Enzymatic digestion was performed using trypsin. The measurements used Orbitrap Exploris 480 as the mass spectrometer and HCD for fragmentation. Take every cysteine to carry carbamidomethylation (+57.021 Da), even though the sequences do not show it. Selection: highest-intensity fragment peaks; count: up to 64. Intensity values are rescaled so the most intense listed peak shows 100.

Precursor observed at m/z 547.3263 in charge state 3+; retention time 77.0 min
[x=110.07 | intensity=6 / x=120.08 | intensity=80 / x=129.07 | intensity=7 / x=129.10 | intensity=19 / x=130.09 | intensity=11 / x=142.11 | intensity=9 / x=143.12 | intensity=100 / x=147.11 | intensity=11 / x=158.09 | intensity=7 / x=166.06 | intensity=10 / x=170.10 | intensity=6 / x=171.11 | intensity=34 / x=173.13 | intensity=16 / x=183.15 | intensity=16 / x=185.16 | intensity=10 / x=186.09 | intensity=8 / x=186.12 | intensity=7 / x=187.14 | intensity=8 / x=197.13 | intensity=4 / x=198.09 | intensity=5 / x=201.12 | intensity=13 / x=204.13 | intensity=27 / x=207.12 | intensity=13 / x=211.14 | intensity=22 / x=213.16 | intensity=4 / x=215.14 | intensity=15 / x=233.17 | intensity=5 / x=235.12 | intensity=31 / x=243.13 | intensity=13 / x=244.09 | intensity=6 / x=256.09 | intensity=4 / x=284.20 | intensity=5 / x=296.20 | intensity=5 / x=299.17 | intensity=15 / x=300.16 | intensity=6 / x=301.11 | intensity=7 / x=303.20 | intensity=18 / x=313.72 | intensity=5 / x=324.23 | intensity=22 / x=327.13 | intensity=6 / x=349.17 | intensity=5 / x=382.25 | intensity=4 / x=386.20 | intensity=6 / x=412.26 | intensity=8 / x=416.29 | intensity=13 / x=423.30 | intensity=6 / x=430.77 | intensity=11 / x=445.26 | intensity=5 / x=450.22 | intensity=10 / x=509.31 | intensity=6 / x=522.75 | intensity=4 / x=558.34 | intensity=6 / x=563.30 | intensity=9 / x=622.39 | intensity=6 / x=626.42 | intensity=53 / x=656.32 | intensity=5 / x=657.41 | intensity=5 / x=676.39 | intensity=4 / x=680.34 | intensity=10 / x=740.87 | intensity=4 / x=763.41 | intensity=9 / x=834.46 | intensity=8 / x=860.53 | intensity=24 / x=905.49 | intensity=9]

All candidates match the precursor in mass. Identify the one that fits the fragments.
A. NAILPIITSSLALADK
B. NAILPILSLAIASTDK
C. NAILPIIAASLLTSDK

Answer C: NAILPIIAASLLTSDK. Totals of matched b and y ions: 7 for A, 8 for B and 13 for C.

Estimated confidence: confident
Peak annotations: 147.11 -> y1 | 349.17 -> y3 | 450.22 -> y4 | 563.30 -> y5 | 676.39 -> y6 | 763.41 -> y7 | 834.46 -> y8 | 905.49 -> y9 | 186.09 -> b2 | 299.17 -> b3 | 412.26 -> b4 | 509.31 -> b5 | 622.39 -> b6 | 129.10 -> y1-H2O | 130.09 -> y1-NH3 | 158.09 -> a2